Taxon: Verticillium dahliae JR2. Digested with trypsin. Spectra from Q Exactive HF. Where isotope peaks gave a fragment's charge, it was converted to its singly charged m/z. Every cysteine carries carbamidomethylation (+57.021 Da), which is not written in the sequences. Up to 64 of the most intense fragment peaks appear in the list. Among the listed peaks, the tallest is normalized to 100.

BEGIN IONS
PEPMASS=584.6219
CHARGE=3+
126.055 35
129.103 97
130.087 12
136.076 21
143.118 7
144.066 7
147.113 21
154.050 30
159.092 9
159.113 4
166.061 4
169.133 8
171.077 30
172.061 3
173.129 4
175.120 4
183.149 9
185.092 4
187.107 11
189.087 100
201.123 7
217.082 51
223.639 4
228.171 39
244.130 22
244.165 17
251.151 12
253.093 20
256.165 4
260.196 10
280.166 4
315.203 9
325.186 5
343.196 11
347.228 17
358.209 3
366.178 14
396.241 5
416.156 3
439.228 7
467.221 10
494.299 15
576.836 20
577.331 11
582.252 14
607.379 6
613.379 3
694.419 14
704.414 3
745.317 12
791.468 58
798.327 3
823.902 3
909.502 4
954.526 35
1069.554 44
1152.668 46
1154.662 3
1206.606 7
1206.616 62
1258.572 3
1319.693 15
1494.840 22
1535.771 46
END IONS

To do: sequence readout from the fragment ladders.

Neutral mass 1750.844 Da (precursor m/z 584.6219, 3+).

Reading from the C-terminal end, the y series starts at water plus a proton (19.018):
y1 147.113: +128.095 = K
y2 260.196: +113.083 = L/I
y3 347.228: +87.032 = S
y4 494.299: +147.071 = F
y5 607.379: +113.080 = L/I
y6 694.419: +87.040 = S
y7 791.468: +97.049 = P
y8 954.526: +163.058 = Y
y9 1069.554: +115.028 = D
y10 1206.616: +137.062 = H
y11 1319.693: +113.077 = L/I
y13 1535.771: +216.078 = a gap, perhaps D + T, or E + S
MH+ minus the last y ion: 216.08 = a gap, perhaps D + T, or E + S

b series, reading in from the N-terminus, initial value a proton (1.007):
b2 217.082: +216.075 = a gap, perhaps D + T, or E + S
b? 798.327: +581.245 = a gap of unknown composition
b? 1258.572: +460.245 = a gap of unknown composition

What the steps support is <216.075><216.078>LHDYPSLFSLK; they leave the rest open. Each L may be isoleucine.

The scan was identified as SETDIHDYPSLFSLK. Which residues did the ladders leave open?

SE accounts for the 216.075 gap (calc. 216.075).
TD accounts for the 216.078 gap (calc. 216.075).
Whole peptide: calculated 1750.841 Da, measured 1750.844.

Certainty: 99%
Ions assigned: y1-H2O at 129.103, y1-NH3 at 130.087, imm Y at 136.076, y1 at 147.113, int. SL-CO at 173.129, int. PS at 185.092, a2 at 189.087, int. SL at 201.123, b2 at 217.082, int. IH at 251.151, int. HD at 253.093, y2 at 260.196, y3 at 347.228, int. DIH at 366.178, y7++ at 396.241, int. HDY at 416.156, y4 at 494.299, y5 at 607.379, y6 at 694.419, y7 at 791.468, b7 at 798.327, y14-H2O++ at 823.902, y8 at 954.526, y9 at 1069.554, y10 at 1206.616, b11 at 1258.572, y11 at 1319.693, y13 at 1535.771